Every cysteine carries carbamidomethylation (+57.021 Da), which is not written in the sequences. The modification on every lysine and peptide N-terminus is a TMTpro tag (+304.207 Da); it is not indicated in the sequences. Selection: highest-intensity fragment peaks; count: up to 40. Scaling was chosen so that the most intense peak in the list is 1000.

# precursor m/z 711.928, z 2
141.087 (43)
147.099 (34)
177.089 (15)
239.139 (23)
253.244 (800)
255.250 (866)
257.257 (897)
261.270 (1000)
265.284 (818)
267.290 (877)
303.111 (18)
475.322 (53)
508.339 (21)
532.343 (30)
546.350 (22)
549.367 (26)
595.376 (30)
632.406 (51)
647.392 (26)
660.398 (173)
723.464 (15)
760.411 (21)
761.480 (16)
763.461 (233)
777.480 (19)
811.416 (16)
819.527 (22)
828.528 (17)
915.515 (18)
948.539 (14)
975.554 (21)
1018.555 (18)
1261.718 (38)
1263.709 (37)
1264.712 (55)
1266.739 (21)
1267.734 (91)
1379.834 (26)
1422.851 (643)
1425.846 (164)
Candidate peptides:
* GLGQPASGK 90%
Elemental formula: C50[13C]14H109N13[15N]4O18
Calculated mass: 1421.8488 Da
Intensity explained: 17%
Cleavages seen: 5 of 8
Observed mass: 1421.841 Da
Peak assignments:
141.087 (43) <?>
147.099 (34) <?>
177.089 (15) <?>
239.139 (23) <?>
253.244 (800) <?>
255.250 (866) <?>
257.257 (897) <?>
261.270 (1000) <?>
265.284 (818) <?>
267.290 (877) <?>
303.111 (18) <?>
475.322 (53) <b2>
508.339 (21) <y2>
532.343 (30) <b3>
546.350 (22) <?>
549.367 (26) <?>
595.376 (30) <y3>
632.406 (51) <a4>
647.392 (26) <?>
660.398 (173) <b4>
723.464 (15) <?>
760.411 (21) <?>
761.480 (16) <?>
763.461 (233) <y5>
777.480 (19) <?>
811.416 (16) <?>
819.527 (22) <?>
828.528 (17) <?>
915.515 (18) <b7>
948.539 (14) <y7>
975.554 (21) <?>
1018.555 (18) <?>
1261.718 (38) <?>
1263.709 (37) <?>
1264.712 (55) <?>
1266.739 (21) <?>
1267.734 (91) <?>
1379.834 (26) <?>
1422.851 (643) <prec>
1425.846 (164) <?>

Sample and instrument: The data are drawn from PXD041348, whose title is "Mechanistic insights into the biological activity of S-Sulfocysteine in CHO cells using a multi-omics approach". Sample origin: Cricetulus griseus. The sample: run type: fraction series; strain: CHO-K1 GS; material: cells; extract: tryptic peptides, high pH reversed-phase fraction; fraction: fraction 3. The protease here was trypsin. Note that the instrument was timsTOF Pro.